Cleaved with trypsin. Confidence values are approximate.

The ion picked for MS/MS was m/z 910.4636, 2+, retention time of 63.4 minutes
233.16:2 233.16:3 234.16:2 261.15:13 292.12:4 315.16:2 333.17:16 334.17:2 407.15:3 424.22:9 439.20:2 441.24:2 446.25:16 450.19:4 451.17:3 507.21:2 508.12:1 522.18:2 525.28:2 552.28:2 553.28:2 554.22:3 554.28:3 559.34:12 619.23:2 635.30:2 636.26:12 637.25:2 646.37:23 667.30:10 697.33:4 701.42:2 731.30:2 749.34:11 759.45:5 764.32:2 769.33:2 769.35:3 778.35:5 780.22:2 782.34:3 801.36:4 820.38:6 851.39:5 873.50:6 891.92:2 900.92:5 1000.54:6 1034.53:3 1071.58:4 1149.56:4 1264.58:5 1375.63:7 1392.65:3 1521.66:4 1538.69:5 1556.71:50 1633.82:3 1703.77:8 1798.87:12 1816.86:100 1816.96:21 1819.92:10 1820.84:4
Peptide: (+57.02)-GAYTGEIAPAMLVDAGVK - unlikely
Precursor neutral mass: 1818.913 Da
Fragment annotation:
1556.71: b16-18
636.26: b6
749.34: b7
1819.92: prec
1000.54: y10
820.38: b8
1071.58: y11
450.19: b4
507.21: b5
701.42: y7